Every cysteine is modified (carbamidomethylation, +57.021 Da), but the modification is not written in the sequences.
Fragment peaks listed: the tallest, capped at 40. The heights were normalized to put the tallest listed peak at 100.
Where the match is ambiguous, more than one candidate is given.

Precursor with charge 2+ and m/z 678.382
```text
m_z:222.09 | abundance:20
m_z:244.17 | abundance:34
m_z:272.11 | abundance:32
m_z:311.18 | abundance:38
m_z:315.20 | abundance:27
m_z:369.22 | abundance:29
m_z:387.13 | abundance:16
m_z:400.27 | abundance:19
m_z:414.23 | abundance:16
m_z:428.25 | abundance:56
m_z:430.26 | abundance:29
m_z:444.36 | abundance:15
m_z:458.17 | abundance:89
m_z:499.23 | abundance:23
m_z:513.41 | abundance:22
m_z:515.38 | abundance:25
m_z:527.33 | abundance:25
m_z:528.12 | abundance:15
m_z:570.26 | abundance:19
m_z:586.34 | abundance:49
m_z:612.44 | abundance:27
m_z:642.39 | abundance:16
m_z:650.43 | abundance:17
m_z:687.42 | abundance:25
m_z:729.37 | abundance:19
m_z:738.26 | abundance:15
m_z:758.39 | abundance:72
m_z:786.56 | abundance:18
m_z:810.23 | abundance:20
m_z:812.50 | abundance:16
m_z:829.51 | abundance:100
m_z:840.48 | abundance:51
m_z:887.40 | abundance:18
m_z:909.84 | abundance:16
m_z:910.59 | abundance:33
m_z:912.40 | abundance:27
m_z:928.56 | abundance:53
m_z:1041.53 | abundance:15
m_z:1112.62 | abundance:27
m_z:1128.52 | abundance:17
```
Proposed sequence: AVGGE[+14.0157]VAATASLAPK
Confidence in the match: 85%
Other possibilities: none in contention
Formula: C59H102N16O20
Bond coverage: 9 of 14
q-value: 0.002
Order not shown by the fragments: A1-G3, G4-E5, S11-L12, P14-K15
Explained peaks: 244.17 is y2; 315.20 is y3; 400.27 is a5; 428.25 is b5 or y4; 499.23 is a6; 515.38 is y5; 527.33 is b6; 586.34 is y6; 687.42 is y7; 758.39 is y8; 812.50 is y9-NH3; 829.51 is y9; 928.56 is y10; 1041.53 is b12; 1112.62 is b13; 1128.52 is y12

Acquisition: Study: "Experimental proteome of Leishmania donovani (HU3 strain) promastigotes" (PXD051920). The sample derives from Leishmania donovani. Sample conditions: strain: HU3; material: promastigote cells; time: mid-logarithmic growth phase; medium: RPMI with 10% fetal bovine serum and hemin. Proteolytic enzyme: trypsin. Acquisition was done on LTQ Orbitrap Velos. Fragment masses are of low resolution, good to about 0.5 m/z.